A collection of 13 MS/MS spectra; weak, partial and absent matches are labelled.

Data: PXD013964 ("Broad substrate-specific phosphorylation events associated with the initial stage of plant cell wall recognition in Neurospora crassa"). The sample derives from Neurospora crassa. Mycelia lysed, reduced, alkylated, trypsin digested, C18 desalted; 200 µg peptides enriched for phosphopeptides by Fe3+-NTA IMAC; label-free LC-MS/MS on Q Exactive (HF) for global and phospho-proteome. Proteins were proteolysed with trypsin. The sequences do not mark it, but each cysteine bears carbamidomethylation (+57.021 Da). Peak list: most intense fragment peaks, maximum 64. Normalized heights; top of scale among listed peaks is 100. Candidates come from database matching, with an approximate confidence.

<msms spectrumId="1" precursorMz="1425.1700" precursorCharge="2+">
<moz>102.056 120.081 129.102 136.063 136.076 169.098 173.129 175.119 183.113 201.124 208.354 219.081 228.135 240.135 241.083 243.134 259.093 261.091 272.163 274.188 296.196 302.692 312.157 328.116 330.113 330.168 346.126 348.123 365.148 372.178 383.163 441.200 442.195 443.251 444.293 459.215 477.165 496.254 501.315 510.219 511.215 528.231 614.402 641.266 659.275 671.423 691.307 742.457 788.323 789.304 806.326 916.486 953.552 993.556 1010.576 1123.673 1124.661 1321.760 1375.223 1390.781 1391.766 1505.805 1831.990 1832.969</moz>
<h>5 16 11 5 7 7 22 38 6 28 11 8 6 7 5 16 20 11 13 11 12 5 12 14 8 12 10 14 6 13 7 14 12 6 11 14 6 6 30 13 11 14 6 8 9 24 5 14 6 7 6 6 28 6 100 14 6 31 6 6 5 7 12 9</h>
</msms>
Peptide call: ISIEESMEPASADS(+79.97)PTLGPNAGLGGLVR isolated at M+1 [95%]
PTMs: phosphorylation on S14 | Bond coverage: 12 of 27 | Taxon: Neurospora crassa | Order taken from the database: I1-S2, I3-E4, E5-S14, P15-L17, P19-N20, G25-L26
Explained peaks:
mz,ion
102.056,imm(E)
169.098,PA internal
173.129,a2
175.119,y1
183.113,b2-H2O
201.124,b2
219.081,SM internal
228.135,GLG internal
241.083,EE-H2O internal
243.134,IE internal
259.093,EE internal
261.091,ME internal
272.163,TLG internal
274.188,y2
296.196,b3-H2O
312.157,SIE-H2O internal
328.116,EES-H2O internal
330.113,ESM-H2O internal
330.168,SIE internal
346.126,EES internal
348.123,ESM internal
372.178,IEE internal
442.195,PASAD internal
443.251,b4
444.293,y4
477.165,EESM internal
501.315,y5
614.402,y6
671.423,y7
742.457,y8
916.486,y20-H3PO4++
953.552,y10
993.556,y11-NH3
1010.576,y11
1321.760,y14
1390.781,y15-H3PO4
1505.805,y16-H3PO4

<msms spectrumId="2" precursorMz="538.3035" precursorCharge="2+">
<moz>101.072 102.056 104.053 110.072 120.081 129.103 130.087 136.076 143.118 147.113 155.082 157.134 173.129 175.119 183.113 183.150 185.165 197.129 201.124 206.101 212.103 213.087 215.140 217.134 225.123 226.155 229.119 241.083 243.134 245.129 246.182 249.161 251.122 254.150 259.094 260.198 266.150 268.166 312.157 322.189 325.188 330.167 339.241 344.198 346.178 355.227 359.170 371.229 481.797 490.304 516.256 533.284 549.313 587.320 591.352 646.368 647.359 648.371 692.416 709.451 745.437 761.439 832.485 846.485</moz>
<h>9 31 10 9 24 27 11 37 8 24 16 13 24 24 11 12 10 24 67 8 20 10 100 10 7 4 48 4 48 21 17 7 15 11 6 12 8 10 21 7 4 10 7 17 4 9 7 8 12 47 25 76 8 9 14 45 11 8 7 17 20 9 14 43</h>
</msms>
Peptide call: VETVLPNFR isolated at M+1 [99%]
PTMs: none | Bond coverage: 6 of 8 | Taxon: Neurospora crassa | Order taken from the database: V1-E2, P6-N7
Explained peaks:
mz,ion
102.056,imm(E)
120.081,imm(F)
175.119,y1
201.124,a2
229.119,b2
312.157,b3-H2O
322.189,y2
325.188,LPN internal
330.167,b3
359.170,PNF internal
516.256,y4-NH3
533.284,y4
646.368,y5
745.437,y6
846.485,y7

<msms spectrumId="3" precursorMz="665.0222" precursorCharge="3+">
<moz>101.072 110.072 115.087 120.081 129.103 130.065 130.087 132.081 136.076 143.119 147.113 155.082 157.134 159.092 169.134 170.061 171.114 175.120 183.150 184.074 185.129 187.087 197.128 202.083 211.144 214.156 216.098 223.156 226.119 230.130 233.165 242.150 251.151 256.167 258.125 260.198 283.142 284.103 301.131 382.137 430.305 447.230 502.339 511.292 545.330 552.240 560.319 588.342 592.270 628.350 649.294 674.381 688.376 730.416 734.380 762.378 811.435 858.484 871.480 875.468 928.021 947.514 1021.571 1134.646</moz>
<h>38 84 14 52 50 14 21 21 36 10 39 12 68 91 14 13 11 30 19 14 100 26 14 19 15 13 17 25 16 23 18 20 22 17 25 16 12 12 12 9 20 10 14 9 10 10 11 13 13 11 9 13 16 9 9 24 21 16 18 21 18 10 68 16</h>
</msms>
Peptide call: IAAWNSSQLPIHEDGLLK isolated at M+1 [90%]; or IAAWN(+0.98)SSQLPIHEDGLLK [10%]
PTMs: none | Bond coverage: 10 of 17 | Taxon: Neurospora crassa | Order taken from the database: I1-A2, W4-Q8, P10-I11, G15-L16
Explained peaks for the first candidate:
mz,ion
101.072,imm(Q)
110.072,imm(H)
129.103,y1-H2O
130.087,y1-NH3
143.119,GL-CO internal
147.113,y1
157.134,a2
159.092,imm(W)
171.114,GL internal
183.150,LP-CO internal
184.074,NS-H2O internal
185.129,b2
202.083,NS internal
211.144,LP internal
214.156,QL-CO internal
216.098,SQ internal
223.156,IH-CO internal
230.130,AW-CO internal
242.150,QL internal
251.151,IH internal
256.167,b3
258.125,AW internal
260.198,y2
301.131,WN internal
382.137,HED internal
430.305,y4
511.292,y9++
545.330,y5
649.294,PIHEDG internal
674.381,y6
811.435,y7
1021.571,y9
1134.646,y10

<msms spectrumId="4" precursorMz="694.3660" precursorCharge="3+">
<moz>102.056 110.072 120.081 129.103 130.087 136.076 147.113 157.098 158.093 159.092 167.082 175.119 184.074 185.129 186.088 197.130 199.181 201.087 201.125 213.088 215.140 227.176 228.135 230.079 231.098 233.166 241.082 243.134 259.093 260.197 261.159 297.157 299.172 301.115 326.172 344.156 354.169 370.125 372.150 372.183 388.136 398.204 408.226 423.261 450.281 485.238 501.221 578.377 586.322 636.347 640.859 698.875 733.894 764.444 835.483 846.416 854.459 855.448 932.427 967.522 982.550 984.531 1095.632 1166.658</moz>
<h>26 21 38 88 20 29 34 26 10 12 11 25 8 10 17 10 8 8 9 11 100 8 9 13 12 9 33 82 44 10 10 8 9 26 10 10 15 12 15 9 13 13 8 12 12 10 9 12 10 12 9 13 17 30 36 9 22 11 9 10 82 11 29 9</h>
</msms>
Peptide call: IEEELADNAIFAGEKFRK isolated at M+1 [99%]
PTMs: none | Bond coverage: 13 of 17 | Taxon: Neurospora crassa | Order taken from the database: I1-E2, A6-D7, G13-E14, F16-R17
Explained peaks:
mz,ion
102.056,imm(E)
120.081,imm(F)
129.103,y1-H2O
130.087,y1-NH3
147.113,y1
158.093,NA-CO internal
185.129,LA internal
186.088,NA internal
215.140,a2
230.079,DN internal
231.098,EE-CO internal
233.166,IF-CO internal
241.082,EE-H2O internal
243.134,b2
259.093,EE internal
261.159,IF internal
299.172,NAI internal
301.115,ADN internal
354.169,b3-H2O
370.125,EEE-H2O internal
372.150,ADNA internal
372.183,b3
388.136,EEE internal
450.281,y3
501.221,b4
578.377,y4
640.859,y11++
733.894,y13++
764.444,y6
835.483,y7
982.550,y8
1095.632,y9
1166.658,y10

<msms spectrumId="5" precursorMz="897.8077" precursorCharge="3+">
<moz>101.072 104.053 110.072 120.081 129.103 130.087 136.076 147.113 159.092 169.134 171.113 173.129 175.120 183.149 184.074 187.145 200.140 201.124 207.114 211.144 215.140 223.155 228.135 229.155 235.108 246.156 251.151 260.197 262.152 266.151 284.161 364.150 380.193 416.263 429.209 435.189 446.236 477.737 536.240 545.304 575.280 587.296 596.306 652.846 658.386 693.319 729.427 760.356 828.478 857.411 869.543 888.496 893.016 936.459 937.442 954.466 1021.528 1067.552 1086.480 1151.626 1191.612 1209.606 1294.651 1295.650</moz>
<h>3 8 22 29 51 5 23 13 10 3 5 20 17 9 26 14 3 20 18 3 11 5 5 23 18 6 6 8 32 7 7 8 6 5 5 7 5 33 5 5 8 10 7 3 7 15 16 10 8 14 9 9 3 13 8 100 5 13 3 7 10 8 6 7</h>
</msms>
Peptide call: SFEATKPLFSTISTLLPPGQPTDSR isolated at M+1 [99%]
PTMs: none | Bond coverage: 13 of 24 | Taxon: Neurospora crassa | Order taken from the database: S1-F2, K6-F9, S10-T11, I12-L15, G19-Q20, P21-D23
Explained peaks:
mz,ion
101.072,imm(Q)
120.081,imm(F)
173.129,IS-CO internal
175.120,y1
183.149,PL-CO internal
187.145,TI-CO internal
201.124,IS internal
207.114,a2
211.144,PL internal
215.140,TI internal
235.108,b2
262.152,y2
364.150,b3
380.193,PPGQ internal
429.209,y8++
435.189,b4
477.737,y9++
536.240,b5
575.280,y5
596.306,b11-H2O++
652.846,b12-H2O++
760.356,y7
857.411,y8
936.459,y9-H2O
937.442,y9-NH3
954.466,y9
1021.528,b9
1067.552,y10
1191.612,b11-H2O
1209.606,b11

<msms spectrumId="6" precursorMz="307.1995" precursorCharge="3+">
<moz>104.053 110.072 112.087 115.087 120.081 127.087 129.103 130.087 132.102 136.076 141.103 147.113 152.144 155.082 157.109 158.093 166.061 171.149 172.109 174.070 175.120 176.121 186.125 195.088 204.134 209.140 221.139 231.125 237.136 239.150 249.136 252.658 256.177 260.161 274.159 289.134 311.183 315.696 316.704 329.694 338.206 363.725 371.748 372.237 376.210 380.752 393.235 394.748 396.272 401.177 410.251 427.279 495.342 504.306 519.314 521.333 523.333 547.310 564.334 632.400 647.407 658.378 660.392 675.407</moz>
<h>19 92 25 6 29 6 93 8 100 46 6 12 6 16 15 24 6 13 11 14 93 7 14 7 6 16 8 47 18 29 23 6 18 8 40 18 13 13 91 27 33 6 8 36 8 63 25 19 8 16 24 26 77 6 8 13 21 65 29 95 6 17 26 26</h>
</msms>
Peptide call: KHVRPGLL [45%]
Explained peaks:
mz,ion
110.072,imm(H)
112.087,imm(R-NH3)
132.102,y1
249.136,b2-NH3
252.658,b4-NH3++
311.183,RPG internal
329.694,b6-NH3++
338.206,b6++
393.235,HVR internal
394.748,b7++
410.251,VRPG internal
504.306,b4-NH3
521.333,b4
647.407,a6
658.378,b6-NH3
675.407,b6

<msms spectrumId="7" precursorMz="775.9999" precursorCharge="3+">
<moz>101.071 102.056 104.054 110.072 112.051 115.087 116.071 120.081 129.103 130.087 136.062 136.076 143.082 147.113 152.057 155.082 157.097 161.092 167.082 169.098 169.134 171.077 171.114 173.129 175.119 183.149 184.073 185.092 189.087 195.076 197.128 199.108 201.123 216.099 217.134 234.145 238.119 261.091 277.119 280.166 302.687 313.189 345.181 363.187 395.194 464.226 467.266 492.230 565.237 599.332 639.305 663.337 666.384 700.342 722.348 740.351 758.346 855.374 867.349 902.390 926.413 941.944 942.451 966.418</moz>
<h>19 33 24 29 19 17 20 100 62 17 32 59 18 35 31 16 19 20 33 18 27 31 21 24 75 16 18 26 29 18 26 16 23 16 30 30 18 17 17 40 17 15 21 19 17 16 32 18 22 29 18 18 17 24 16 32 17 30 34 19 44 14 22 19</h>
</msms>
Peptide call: STGQST(+79.97)PVMETSLADTFEESK isolated at M+1 [30%]; or STGQSTPVMET(+79.97)SLADTFEESK isolated at M+1 [20%]; or STGQS(+79.97)TPVMETSLADTFEESK isolated at M+1 [15%]; or STGQSTPVMETS(+79.97)LADTFEESK isolated at M+1 [15%]
Taxon: Neurospora crassa
Explained peaks for the first candidate:
mz,ion
101.071,imm(Q)
102.056,imm(E)
104.054,imm(M)
120.081,imm(F)
129.103,y1-H2O
130.087,y1-NH3
147.113,y1
161.092,a2
171.077,b2-H2O
189.087,b2
234.145,y2
345.181,y3-H2O
363.187,y3
492.230,y4
639.305,y5
740.351,y6
855.374,y7
926.413,y8

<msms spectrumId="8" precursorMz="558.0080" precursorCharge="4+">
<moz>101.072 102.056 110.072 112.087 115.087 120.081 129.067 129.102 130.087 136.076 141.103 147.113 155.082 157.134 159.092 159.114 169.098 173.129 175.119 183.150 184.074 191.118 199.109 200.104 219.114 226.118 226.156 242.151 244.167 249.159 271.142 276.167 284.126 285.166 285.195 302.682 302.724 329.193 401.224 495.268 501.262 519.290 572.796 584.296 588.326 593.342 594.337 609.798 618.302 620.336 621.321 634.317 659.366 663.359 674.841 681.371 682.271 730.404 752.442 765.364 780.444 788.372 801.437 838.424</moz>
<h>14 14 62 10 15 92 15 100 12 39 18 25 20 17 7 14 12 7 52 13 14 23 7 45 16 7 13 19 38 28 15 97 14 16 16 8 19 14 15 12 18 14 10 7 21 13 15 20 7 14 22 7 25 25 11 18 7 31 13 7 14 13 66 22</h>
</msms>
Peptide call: RQS(+79.97)FTADTPADFSHNTKPK isolated at M+1 [85%]; or RQSFT(+79.97)ADTPADFSHNTKPK isolated at M+1 [5%]
PTMs: phosphorylation on S3 | Bond coverage: 5 of 18 | Taxon: Neurospora crassa | Order taken from the database: R1-Q2, S3-T8, A10-K17
Explained peaks for the first candidate:
mz,ion
101.072,imm(Q)
110.072,imm(H)
112.087,imm(R-NH3)
120.081,imm(F)
129.102,y1-H2O
130.087,y1-NH3
147.113,y1
226.156,y2-H2O
244.167,y2
284.126,PAD internal
285.166,b2
501.262,b4-H3PO4
572.796,y10++
621.321,y11++
682.271,b5-H2O
788.372,b7-H3PO4

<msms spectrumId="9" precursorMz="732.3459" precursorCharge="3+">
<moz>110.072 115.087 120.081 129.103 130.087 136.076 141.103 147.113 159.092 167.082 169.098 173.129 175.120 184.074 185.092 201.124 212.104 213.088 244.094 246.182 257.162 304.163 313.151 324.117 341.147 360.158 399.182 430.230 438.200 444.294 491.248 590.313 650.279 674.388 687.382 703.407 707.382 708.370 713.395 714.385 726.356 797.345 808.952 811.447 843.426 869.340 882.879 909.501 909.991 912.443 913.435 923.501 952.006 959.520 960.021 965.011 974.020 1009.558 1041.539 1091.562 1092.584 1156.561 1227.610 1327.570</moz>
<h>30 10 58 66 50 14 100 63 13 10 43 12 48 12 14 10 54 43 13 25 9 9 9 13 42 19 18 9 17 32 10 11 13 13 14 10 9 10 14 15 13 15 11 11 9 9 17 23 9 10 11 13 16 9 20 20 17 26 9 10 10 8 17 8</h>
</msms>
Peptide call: APPN(+0.98)EPDFVADTEHWEIVK [80%]; or APPNEPDFVADTEHWEIVK isolated at M+1 [10%]
Taxon: Neurospora crassa
Explained peaks for the first candidate:
mz,ion
110.072,imm(H)
120.081,imm(F)
129.103,y1-H2O
130.087,y1-NH3
141.103,a2
147.113,y1
159.092,imm(W)
169.098,b2
246.182,y2
360.158,PDF internal
674.388,y5
811.447,y6
1041.539,y8
1156.561,y9
1227.610,y10

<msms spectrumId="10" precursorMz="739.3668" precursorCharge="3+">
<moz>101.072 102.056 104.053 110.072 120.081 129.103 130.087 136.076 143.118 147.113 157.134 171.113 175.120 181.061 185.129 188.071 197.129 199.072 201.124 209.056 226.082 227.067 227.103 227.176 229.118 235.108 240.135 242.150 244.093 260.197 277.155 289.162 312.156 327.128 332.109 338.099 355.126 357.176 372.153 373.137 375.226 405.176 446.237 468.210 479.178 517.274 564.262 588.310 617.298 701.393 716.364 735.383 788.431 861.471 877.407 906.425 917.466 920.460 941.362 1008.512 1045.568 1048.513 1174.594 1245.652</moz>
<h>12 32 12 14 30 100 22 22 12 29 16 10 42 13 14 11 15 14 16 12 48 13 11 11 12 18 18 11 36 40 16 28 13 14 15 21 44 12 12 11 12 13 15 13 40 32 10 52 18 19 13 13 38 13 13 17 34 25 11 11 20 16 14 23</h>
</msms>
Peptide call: ENELQDQIAEKESIAAAAER isolated at M+1 [98%]
PTMs: none | Bond coverage: 12 of 19 | Taxon: Neurospora crassa | Order taken from the database: E1-N2, L4-I8, A17-E19
Explained peaks:
mz,ion
101.072,imm(Q)
102.056,a1
175.120,y1
226.082,b2-H2O
227.067,b2-NH3
244.093,b2
355.126,b3-H2O
357.176,NEL internal
372.153,QDQ internal
373.137,b3
446.237,y4
468.210,b4-H2O
517.274,y5
588.310,y6
701.393,y7
735.383,y14-NH3++
788.431,y8
917.466,y9
1045.568,y10
1174.594,y11
1245.652,y12

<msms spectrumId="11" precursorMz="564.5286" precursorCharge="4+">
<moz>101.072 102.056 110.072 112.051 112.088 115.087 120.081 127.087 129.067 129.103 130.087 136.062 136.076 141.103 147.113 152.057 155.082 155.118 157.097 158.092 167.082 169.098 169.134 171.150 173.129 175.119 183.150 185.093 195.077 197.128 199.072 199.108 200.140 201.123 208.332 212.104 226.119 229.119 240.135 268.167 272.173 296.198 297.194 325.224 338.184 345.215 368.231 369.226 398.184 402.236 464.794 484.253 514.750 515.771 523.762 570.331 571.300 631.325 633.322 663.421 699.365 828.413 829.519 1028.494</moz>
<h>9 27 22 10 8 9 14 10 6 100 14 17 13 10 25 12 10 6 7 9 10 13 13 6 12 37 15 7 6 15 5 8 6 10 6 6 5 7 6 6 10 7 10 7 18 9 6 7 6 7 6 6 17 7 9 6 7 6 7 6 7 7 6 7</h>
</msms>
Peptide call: KVVEDS(+79.97)EDDEVVEVKKPTK isolated at M+2 [60%]
Explained peaks:
mz,ion
102.056,imm(E)
129.103,y1-H2O
130.087,y1-NH3
147.113,y1
155.118,b3-H2O++
345.215,y3
464.794,y8++
570.331,y10-NH3++
571.300,b5
829.519,y7

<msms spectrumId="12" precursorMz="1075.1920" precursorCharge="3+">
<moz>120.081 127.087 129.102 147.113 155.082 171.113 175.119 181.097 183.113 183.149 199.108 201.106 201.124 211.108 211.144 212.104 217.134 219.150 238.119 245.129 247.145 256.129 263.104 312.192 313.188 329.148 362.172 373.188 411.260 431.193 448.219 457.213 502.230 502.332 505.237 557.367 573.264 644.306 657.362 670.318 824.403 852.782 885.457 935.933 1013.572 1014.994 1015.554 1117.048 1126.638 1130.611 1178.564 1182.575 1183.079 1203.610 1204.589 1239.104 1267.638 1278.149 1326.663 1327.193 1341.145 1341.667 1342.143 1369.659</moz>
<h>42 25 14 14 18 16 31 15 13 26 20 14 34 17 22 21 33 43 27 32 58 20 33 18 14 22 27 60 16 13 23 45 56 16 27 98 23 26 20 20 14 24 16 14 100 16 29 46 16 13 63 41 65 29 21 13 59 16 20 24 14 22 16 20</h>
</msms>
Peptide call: EVGPTGFGLMGFTWRPNPVPQEQAFATMR isolated at M+2 [90%]
PTMs: none | Bond coverage: 10 of 28 | Taxon: Neurospora crassa | Order taken from the database: E1-T5, G11-F12, T13-V19, P20-E22, Q23-M28
Explained peaks:
mz,ion
120.081,imm(F)
175.119,y1
201.124,a2
211.108,b2-H2O
238.119,GPT-H2O internal
256.129,GPT internal
670.318,b7-H2O
824.403,y7
1014.994,y17++
1117.048,y19++
1178.564,y10
1182.575,y20++
1183.079,y20++ isotope
1239.104,y21++
1267.638,y22++
1341.145,y23++
1369.659,y24++

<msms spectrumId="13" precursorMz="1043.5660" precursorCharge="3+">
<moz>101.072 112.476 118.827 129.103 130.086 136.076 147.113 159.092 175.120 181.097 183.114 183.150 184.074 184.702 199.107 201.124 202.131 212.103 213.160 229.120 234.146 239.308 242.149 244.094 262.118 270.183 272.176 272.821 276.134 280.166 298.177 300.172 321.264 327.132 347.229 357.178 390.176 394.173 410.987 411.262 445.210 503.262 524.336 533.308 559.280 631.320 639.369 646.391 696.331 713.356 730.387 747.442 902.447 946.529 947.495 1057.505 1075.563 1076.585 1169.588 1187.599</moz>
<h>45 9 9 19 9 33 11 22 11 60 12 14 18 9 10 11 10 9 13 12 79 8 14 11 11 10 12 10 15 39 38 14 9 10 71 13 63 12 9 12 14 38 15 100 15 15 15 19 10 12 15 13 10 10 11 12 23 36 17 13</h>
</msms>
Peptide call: NFQLQVNETIPTVLLDQVEQATIWLSK isolated at M+1 [95%]
PTMs: none | Bond coverage: 14 of 26 | Taxon: Neurospora crassa | Order taken from the database: N1-F2, N7-I10, P11-V18, Q20-A21
Explained peaks:
mz,ion
101.072,imm(Q)
129.103,y1-H2O
130.086,y1-NH3
147.113,y1
159.092,imm(W)
181.097,PT-H2O internal
183.114,TV-H2O internal
199.107,PT internal
201.124,TV internal
213.160,VL internal
229.120,LD internal
234.146,y2
242.149,QL internal
244.094,NE internal
262.118,b2
272.176,IW-CO internal
276.134,FQ internal
280.166,PTV-H2O internal
298.177,PTV internal
300.172,IW internal
347.229,y3
357.178,LDQ internal
390.176,b3
411.262,IPTV internal
503.262,b4
533.308,y4
631.320,b5
639.369,PTVLLD internal
646.391,y5
713.356,b6-NH3
730.387,b6
747.442,y6
946.529,y8
1057.505,b9-NH3
1075.563,y9
1169.588,b10-H2O
1187.599,b10